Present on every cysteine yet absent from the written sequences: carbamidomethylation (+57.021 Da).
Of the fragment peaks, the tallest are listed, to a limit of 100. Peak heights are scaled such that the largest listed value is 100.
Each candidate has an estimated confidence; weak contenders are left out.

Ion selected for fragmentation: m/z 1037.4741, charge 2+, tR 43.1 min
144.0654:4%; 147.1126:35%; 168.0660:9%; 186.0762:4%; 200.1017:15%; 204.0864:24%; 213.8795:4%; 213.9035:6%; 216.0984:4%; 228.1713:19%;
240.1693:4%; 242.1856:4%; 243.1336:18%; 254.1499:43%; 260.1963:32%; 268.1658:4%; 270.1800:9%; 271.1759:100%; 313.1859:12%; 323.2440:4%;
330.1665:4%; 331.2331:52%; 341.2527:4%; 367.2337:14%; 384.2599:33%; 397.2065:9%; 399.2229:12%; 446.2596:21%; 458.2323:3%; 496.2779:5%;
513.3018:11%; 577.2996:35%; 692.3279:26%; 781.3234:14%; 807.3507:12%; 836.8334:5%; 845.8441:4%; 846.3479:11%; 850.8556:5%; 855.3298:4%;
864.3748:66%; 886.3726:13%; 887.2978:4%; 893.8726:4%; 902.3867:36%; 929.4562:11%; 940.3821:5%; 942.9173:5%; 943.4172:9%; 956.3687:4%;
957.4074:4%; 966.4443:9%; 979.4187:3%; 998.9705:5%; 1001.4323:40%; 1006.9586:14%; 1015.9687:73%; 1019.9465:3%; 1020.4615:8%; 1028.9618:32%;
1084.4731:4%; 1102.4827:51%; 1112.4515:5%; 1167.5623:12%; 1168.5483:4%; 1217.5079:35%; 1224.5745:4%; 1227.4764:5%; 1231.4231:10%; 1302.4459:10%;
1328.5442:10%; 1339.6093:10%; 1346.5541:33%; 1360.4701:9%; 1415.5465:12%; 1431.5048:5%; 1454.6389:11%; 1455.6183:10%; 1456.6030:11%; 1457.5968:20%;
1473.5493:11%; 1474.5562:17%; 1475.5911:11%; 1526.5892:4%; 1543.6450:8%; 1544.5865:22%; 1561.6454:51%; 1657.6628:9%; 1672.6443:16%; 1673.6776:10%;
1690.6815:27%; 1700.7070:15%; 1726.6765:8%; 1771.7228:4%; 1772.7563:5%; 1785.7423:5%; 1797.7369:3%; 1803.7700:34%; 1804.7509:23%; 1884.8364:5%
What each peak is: y1 at 147.1126, int. SQ at 216.0984, y2-H2O at 242.1856, int. LE at 243.1336, b2-NH3 at 254.1499, y2 at 260.1963, b2 at 271.1759, int. LES at 330.1665, y3 at 331.2331, b3-NH3 at 367.2337, b3 at 384.2599, y4 at 446.2596, b4-NH3 at 496.2779, b4 at 513.3018, y5 at 577.2996, y6 at 692.3279, y14 2+ at 781.3234, y7 at 807.3507, y15-H2O 2+ at 836.8334, y15 2+ at 845.8441, y8 at 864.3748, y16-NH3 2+ at 893.8726, y16 2+ at 902.3867, y17-NH3 2+ at 979.4187, y9 at 1001.4323, precursor-NH3 2+ at 1028.9618, y10-H2O at 1084.4731, y10 at 1102.4827, y11 at 1217.5079, y12-H2O at 1328.5442, y12 at 1346.5541, y13-H2O at 1456.6030, y13-H2O iso1 at 1457.5968, y14 at 1561.6454, y15 at 1690.6815, b15-NH3 at 1726.6765, y16-H2O at 1785.7423, y16 at 1803.7700
Ranked matches: {"VK[Carbamyl]LESQEDTHGDDMDALK": "high, 90%"}
Theoretical neutral mass: 2072.9321 Da
Mass error: +0.8 ppm
Matched intensity: 61%
Bond coverage: 15 of 17
From protein: Superoxide dismutase copper/zinc binding domain-containing protein (DPMN_117744, A0A9D4JL19)
Protein positions: 36-53
Taxon: Dreissena polymorpha
Neutral mass: 2072.934 Da
Order not shown by the fragments: V1-K2, S5-Q6

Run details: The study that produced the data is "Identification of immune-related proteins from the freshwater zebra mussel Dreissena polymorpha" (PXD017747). Sample organism: Dreissena polymorpha. The protein sample was treated with trypsin for digestion. Acquired on Q Exactive HF.